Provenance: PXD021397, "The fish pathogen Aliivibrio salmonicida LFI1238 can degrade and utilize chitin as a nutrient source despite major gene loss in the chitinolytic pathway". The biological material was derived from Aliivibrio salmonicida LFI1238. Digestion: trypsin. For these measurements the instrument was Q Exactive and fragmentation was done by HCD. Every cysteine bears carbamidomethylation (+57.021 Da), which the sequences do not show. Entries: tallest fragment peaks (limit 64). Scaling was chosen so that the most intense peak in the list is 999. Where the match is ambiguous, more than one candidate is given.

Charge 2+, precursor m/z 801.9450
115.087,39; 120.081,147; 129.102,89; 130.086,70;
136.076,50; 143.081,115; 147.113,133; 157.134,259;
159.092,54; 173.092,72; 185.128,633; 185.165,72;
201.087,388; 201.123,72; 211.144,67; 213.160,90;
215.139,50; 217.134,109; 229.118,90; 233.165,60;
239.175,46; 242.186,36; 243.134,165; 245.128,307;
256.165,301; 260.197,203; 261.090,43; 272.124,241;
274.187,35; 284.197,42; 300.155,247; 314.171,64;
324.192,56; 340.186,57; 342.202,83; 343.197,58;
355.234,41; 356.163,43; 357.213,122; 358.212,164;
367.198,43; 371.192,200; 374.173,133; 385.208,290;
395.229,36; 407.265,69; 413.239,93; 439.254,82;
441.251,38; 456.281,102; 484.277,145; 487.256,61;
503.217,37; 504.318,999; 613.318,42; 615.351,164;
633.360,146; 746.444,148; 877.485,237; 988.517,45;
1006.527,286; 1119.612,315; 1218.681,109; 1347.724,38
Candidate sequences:
#1 LAAEVLEMIEPFIK (almost certain, 99%)
Mods: none
Formula: C75H123N15O21S
Error: +1.0 ppm
Intensity explained: 92%
Bond coverage: 12 of 13
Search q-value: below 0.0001
From protein: Methionine aminopeptidase (map, B6EK58)
Protein positions: 20-33
Species: Aliivibrio salmonicida
Residues whose order the peaks leave open: L1-A2
Interpreted peaks: 504.32 y4, 185.13 b2, 201.09 internal AE, 1119.61 y9, 245.13 internal PF, 256.17 b3, 385.21 b4, 1006.53 y8, 157.13 a2, 300.16 internal AEV, 272.12 internal AAE, 877.49 y7, 260.20 y2, 371.19 internal AAEV, 243.13 internal LE, 615.35 y5-H2O, 358.21 internal PFI, 746.44 y6, 120.08 Imm-F, 633.36 y5, 484.28 b5, 147.11 y1, 374.17 internal LEM, 357.21 a4, 143.08 internal AA, 1218.68 y10, 217.13 internal PF-CO, 456.28 a5, 413.24 internal AEVL, 213.16 internal VL, 229.12 internal EV, 129.10 y1-H2O, 342.20 internal EVL, 185.17 internal VL-CO, 173.09 internal AE-CO, 201.12 internal EV-CO, 130.09 y1-NH3, 407.27 y3, 487.26 internal LEMI, 340.19 internal IEP, 324.19 internal EVL-H2O, 215.14 internal LE-CO, 988.52 y8-H2O, 261.09 internal EM, 367.20 b4-H2O, 356.16 internal LEM-H2O, 115.09 internal AA-CO, 1347.72 y11, 503.22 internal EMIE, 242.19 y2-H2O